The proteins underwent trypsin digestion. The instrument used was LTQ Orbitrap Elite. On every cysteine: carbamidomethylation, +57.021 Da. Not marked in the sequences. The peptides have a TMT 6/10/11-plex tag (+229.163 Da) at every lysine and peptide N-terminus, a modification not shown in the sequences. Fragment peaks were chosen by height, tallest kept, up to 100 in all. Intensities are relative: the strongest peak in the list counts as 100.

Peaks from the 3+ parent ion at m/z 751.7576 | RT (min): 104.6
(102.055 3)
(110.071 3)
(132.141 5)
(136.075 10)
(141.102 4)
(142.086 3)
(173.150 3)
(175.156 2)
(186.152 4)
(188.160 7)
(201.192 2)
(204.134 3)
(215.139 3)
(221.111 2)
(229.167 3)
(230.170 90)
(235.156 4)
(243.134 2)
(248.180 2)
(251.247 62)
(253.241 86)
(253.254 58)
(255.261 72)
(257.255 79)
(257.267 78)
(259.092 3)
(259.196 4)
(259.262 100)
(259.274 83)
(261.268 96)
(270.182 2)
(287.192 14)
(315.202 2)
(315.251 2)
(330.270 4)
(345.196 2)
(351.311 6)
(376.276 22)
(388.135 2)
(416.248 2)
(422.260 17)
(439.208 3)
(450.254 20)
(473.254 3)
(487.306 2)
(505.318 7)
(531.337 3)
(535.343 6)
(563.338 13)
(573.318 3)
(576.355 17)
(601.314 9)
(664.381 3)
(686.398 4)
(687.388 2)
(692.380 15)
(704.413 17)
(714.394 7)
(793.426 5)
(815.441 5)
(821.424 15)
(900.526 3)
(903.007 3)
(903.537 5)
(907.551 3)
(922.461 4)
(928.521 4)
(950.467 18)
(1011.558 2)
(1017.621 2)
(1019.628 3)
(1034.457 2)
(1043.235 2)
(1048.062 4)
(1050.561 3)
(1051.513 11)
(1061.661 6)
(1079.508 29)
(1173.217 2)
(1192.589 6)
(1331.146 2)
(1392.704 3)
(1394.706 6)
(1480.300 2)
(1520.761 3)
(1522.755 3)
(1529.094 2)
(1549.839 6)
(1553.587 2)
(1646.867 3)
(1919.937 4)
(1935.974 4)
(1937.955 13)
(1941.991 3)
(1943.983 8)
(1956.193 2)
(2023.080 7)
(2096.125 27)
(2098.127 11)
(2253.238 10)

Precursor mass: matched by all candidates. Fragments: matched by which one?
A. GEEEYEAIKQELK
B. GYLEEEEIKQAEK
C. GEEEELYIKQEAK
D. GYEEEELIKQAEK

B

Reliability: 99%
Identified fragments: 376.276 y1, 505.318 y2, 576.355 y3, 704.413 y4, 1061.661 y5, 531.337 y5 2+, 287.192 b1, 450.254 b2, 563.338 b3, 692.380 b4, 821.424 b5, 950.467 b6, 1079.508 b7, 1192.589 b8, 1549.839 b9, 487.306 y2-H2O, 686.398 y4-H2O, 687.388 y4-NH3, 259.196 a1, 422.260 a2, 535.343 a3, 664.381 a4, 793.426 a5, 1051.513 a7, 102.055 E immonium, 136.075 Y immonium, 230.170 cleaved tag